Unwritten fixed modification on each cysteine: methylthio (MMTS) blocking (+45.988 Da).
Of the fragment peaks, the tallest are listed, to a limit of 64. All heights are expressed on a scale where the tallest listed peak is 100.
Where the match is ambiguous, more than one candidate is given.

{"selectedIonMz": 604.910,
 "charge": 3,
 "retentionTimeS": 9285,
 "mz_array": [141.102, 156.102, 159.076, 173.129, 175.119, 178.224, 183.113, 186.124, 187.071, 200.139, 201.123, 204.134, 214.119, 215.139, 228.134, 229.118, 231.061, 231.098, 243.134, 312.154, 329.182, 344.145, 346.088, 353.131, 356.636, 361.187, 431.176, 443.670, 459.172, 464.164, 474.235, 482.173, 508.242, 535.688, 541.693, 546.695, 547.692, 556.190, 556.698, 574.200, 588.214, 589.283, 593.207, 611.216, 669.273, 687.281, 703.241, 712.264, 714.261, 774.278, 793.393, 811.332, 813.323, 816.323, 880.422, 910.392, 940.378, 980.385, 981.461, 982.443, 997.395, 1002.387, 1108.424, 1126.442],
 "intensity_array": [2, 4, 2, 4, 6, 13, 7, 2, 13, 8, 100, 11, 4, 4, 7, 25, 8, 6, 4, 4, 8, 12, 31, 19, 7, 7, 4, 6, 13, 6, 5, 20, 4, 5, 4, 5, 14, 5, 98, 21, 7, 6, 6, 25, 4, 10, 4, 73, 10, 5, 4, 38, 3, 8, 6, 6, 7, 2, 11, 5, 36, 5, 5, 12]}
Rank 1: DIDDDLEGEVTEECGK
Estimated confidence: very high, 99%
Modified residues: only the fixed ones | Molecular formula: C71H113N17O34S2 | Calculated monoisotopic mass: 1811.7077 Da | Explained intensity: 66% | Bonds covered: 13 of 15 | Order taken from the database: D1-I2, G15-K16
Annotation:
int EG-CO: 159.08
y(2)-H2O: 186.12
int EG: 187.07
a(2): 201.12
y(2): 204.13
int LE-CO: 215.14
b(2): 229.12
int DD: 231.06
int TE: 231.10
int LE: 243.13
b(3): 344.15
int DDD: 346.09
y(3): 353.13
y(6)^2: 356.64
a(4): 431.18
b(4): 459.17
y(4)-H2O: 464.16
y(4): 482.17
b(5)-H2O: 556.19
b(5): 574.20
y(5)-H2O: 593.21
y(5): 611.22
b(6)-H2O: 669.27
b(6): 687.28
y(6): 712.26
y(7): 811.33
b(7): 816.32
y(8): 940.38
y(9): 997.40
b(9): 1002.39
y(10)-H2O: 1108.42
y(10): 1126.44

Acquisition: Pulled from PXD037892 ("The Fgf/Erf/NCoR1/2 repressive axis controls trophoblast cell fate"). The sample was prepared from Mus musculus. Sample details: strain: TSGFP trophoblast stem cell line; material: trophoblast stem cells; genotype: Tbl1x-3xFlag overexpression; treatment: PD0325901; dose: 3 µM; extract: anti-FLAG co-immunoprecipitation of nuclear extract, on-bead digest; method: Orbitrap Fusion Lumos. Digestion protease: trypsin. The data were collected using HCD fragmentation.